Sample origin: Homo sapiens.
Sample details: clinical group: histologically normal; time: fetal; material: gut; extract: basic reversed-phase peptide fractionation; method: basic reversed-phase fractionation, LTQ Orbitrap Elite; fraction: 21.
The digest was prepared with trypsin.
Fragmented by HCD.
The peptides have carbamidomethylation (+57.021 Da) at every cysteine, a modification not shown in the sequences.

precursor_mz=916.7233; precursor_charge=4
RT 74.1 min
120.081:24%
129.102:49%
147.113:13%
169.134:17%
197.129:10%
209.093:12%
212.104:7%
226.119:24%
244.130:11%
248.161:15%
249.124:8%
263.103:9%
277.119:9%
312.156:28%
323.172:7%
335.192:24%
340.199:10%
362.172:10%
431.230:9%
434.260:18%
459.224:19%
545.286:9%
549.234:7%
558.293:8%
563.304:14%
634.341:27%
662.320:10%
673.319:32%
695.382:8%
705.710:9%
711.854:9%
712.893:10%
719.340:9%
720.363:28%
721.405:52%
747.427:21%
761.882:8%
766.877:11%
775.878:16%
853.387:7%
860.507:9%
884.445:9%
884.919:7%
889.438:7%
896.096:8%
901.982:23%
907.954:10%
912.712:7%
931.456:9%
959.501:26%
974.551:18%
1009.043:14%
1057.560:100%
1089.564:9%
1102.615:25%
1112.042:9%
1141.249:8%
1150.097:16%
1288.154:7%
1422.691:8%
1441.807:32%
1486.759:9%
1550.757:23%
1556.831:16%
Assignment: DKGTM[Oxidation]LGKIEFEGQPVDFVDPNKQNLIAEVSTK, 0.99
Chemical formula: C161H259N41O54S
Calculated mass: 3662.8502 Da
Mass error: +3.8 ppm
Protein match: Carbamoyl-phosphate synthase [ammonia], mitochondrial (CPS1, P31327)
Position in protein: 175-207
Organism: Homo sapiens
Precursor neutral mass: 3662.864 Da
Order taken from the database: D1-K2, G3-M5, K8-E10, F11-E12, F18-V19, P21-K23
Assignments:
120.081:24% Imm-F
129.102:49% y1-H2O
147.113:13% y1
169.134:17% internal-PV-CO
197.129:10% internal-PV
209.093:12% ?
212.104:7% internal-PN
226.119:24% b2-H2O
244.130:11% b2
248.161:15% y2
249.124:8% internal-EF-CO
263.103:9% internal-DF
277.119:9% internal-EF
312.156:28% internal-PVD
323.172:7% ?
335.192:24% y3
340.199:10% internal-PNK
362.172:10% internal-TM[Oxidation]L
431.230:9% ?
434.260:18% y4
459.224:19% internal-PVDF
545.286:9% b10^2+
549.234:7% b5
558.293:8% internal-PVDFV
563.304:14% y5
634.341:27% y6
662.320:10% b6
673.319:32% internal-PVDFVD
695.382:8% internal-PNKQNL
705.710:9% ?
711.854:9% b13^2+
712.893:10% y13-NH3^2+
719.340:9% b7
720.363:28% ?
721.405:52% y13^2+
747.427:21% y7
761.882:8% ?
766.877:11% b14-H2O^2+
775.878:16% b14^2+
853.387:7% ?
860.507:9% y8
884.445:9% ?
884.919:7% ?
889.438:7% ?
896.096:8% ?
901.982:23% y16^2+
907.954:10% ?
912.712:7% ?
931.456:9% b17^2+
959.501:26% y17^2+
974.551:18% y9
1009.043:14% y18^2+
1057.560:100% y19^2+
1089.564:9% b10
1102.615:25% y10
1112.042:9% b20^2+
1141.249:8% ?
1150.097:16% y21^2+
1288.154:7% y23^2+
1422.691:8% b13
1441.807:32% y13
1486.759:9% b14-CH4SO
1550.757:23% b14
1556.831:16% y14